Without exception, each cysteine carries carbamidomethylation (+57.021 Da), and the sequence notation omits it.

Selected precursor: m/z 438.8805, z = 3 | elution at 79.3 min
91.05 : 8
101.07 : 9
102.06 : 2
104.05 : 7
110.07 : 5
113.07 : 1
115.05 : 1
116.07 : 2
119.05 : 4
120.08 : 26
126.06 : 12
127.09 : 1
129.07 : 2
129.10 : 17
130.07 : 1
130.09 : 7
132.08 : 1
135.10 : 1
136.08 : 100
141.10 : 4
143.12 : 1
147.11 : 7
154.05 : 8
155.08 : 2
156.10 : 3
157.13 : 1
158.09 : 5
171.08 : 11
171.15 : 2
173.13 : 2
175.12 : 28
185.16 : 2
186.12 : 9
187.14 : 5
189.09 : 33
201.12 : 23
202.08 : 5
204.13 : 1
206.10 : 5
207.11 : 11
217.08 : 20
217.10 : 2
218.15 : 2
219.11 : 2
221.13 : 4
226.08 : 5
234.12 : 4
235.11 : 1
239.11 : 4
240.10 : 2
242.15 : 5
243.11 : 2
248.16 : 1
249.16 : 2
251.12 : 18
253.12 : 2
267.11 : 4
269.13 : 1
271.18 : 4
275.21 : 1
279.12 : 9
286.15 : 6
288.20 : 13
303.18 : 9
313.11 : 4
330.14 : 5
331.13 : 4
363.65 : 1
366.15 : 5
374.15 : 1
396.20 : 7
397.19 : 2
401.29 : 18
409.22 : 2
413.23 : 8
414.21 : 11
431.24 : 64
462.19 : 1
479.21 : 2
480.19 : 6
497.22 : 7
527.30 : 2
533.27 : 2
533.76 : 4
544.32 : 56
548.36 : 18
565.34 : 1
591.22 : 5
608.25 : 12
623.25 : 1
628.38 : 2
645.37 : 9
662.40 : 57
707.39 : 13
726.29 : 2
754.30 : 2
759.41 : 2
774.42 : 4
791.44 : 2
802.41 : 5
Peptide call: MFSNQYIQQR
Estimated confidence: secure
Could also be: none
Theoretical neutral mass: 1313.6187 Da | Error: +0.8 ppm | Explained intensity: 51% | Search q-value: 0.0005 | Neutral mass: 1313.620 Da | Residues the ladder does not order: M1-F2
Ions assigned: 101.07 imm Q, 104.05 imm M, 120.08 imm F, 136.08 imm Y, 158.09 y1-NH3, 175.12 y1, 202.08 internal SN, 207.11 internal FS-CO, 235.11 internal FS, 242.15 internal IQ, 243.11 internal NQ, 251.12 a2, 279.12 b2, 286.15 y2-NH3, 303.18 y2, 330.14 internal SNQ, 366.15 b3, 413.23 y3-H2O, 414.21 y3-NH3, 431.24 y3, 462.19 b4-H2O, 480.19 b4, 527.30 y4-NH3, 544.32 y4, 591.22 b5-NH3, 608.25 b5, 707.39 y5

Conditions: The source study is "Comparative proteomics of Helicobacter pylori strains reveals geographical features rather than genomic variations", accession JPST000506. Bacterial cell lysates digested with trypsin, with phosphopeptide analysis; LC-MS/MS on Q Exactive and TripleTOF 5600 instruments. Recorded for this sample: organism: Helicobacter pylori. Proteins were digested with trypsin.